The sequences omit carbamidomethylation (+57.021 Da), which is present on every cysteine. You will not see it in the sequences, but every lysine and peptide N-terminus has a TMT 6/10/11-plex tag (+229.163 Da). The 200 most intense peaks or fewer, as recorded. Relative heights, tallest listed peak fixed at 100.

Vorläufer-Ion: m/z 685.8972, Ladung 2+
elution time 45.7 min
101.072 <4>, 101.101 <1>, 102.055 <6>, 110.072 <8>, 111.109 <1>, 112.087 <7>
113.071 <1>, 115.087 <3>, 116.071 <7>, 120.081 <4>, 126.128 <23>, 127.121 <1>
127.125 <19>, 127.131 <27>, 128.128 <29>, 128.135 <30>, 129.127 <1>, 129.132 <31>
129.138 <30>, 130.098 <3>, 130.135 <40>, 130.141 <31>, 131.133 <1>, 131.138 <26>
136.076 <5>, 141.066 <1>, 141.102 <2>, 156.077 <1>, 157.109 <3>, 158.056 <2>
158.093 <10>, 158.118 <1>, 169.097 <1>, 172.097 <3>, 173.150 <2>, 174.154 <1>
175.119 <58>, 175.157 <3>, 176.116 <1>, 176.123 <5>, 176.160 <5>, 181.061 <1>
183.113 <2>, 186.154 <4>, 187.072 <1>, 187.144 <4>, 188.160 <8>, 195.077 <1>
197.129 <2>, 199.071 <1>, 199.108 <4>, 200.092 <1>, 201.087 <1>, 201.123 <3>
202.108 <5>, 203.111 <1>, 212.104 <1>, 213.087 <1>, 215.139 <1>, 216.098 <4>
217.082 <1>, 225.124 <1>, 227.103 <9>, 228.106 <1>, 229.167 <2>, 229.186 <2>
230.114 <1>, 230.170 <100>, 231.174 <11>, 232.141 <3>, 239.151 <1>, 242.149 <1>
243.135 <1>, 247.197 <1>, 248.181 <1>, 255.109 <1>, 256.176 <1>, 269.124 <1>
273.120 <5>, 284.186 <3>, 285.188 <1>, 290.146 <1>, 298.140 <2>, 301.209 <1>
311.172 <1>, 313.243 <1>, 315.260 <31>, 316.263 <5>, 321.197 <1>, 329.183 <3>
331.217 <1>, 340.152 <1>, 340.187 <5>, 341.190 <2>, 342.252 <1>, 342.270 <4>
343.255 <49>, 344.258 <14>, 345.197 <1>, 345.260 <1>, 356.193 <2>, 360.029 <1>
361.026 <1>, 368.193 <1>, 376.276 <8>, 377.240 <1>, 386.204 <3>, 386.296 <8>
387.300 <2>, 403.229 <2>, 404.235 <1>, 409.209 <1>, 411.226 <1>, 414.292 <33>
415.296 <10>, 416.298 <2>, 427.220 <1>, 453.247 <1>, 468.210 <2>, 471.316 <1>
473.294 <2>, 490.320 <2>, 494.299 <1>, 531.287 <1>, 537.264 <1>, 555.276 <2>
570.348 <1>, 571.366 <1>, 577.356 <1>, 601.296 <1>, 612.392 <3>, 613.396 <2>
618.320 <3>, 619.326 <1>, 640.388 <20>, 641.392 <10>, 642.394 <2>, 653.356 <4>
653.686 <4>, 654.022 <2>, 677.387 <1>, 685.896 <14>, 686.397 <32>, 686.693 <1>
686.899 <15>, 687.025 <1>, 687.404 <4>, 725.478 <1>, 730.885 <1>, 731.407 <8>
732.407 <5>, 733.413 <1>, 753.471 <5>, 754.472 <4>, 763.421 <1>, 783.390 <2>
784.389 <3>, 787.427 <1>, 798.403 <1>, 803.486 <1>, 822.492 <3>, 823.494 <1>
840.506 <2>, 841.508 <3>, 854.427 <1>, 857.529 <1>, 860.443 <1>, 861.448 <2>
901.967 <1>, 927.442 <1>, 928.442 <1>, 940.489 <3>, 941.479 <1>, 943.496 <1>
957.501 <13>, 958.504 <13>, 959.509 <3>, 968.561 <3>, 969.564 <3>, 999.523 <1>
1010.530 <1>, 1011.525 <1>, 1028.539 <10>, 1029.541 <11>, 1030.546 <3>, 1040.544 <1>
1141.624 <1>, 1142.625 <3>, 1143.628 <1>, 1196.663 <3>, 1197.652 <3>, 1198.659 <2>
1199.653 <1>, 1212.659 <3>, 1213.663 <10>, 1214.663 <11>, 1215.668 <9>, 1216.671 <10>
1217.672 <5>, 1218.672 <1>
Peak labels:
- immonium Q, 101.072
- immonium E, 102.055
- immonium R-NH3, 112.087
- reporter ion, 126.128
- reporter ion, 127.121
- reporter ion, 127.125
- reporter ion, 127.131
- reporter ion, 128.128
- reporter ion, 128.135
- reporter ion, 129.127
- reporter ion, 129.132
- reporter ion, 129.138
- reporter ion, 130.135
- reporter ion, 130.141
- reporter ion, 131.133
- reporter ion, 131.138
- internal AP-CO, 141.102
- y1-H2O, 157.109
- y1-NH3, 158.093
- internal AP, 169.097
- y1, 175.119
- y1 13C, 176.123
- internal LS-H2O, 183.113
- internal PE-CO, 199.108
- internal LS, 201.123
- internal EL-CO, 215.139
- internal SQ, 216.098
- internal EL-H2O, 225.124
- internal PE, 227.103
- internal PE 13C, 228.106
- tag ion, 230.170
- tag ion 13C, 231.174
- internal QL, 242.149
- internal EL, 243.135
- y2-NH3, 273.120
- y2, 290.146
- internal APE, 298.140
- internal LSQ-H2O, 311.172
- a1, 315.260
- a1 13C, 316.263
- internal LSQ, 329.183
- internal PEL, 340.187
- internal PEL 13C, 341.190
- b1, 343.255
- b1 13C, 344.258
- b1 13C2, 345.260
- y3-NH3, 386.204
- a2, 386.296
- a2 13C, 387.300
- y3, 403.229
- y3 13C, 404.235
- internal APEL, 411.226
- b2, 414.292
- b2 13C, 415.296
- b2 13C2, 416.298
- internal PELS, 427.220
- y4, 531.287
- internal PELSQ, 555.276
- y5-NH3, 601.296
- a4, 612.392
- a4 13C, 613.396
- y5, 618.320
- y5 13C, 619.326
- b4, 640.388
- b4 13C, 641.392
- b4 13C2, 642.394
- precursor-NH3++, 677.387
- precursor++, 685.896
- a5, 725.478
- y6, 731.407
- y6 13C, 732.407
- y6 13C2, 733.413
- b5, 753.471
- b5 13C, 754.472
- b6-H2O, 822.492
- b6-H2O 13C, 823.494
- b6, 840.506
- y7, 860.443
- y8, 957.501
- y8 13C, 958.504
- y8 13C2, 959.509
- b7, 968.561
- b7 13C, 969.564
- y9-H2O, 1010.530
- y9, 1028.539
- y9 13C, 1029.541
- y9 13C2, 1030.546
- b9, 1196.663
Sequences that fit:
1. LAPELSQLDR | 0.99
Mods: only the fixed ones
Monoisotopic mass: 1369.7768 Da
Mass error: +2.2 ppm
Backbone bonds with an ion: 9 of 9
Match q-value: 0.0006
Protein: Activating signal cointegrator 1 complex subunit 2 (Ascc2, Q91WR3)
Location: 508-517
Organism: Mus musculus
Neutral mass: 1369.780 Da
Order not shown by the fragments: none

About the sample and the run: Organism of origin: Mus musculus. Sample conditions: strain: C57BL/6 background; material: tibialis anterior muscle; health: mixed: healthy and Duchenne muscular dystrophy models; time: 80 weeks of age; multiplexed genotypes: wild type, mdx, mdx52 (3 mice each); fraction: IEF fraction 38. The protease here was trypsin. The peptide ions were fragmented by HCD; the mass spectrometer was Q Exactive.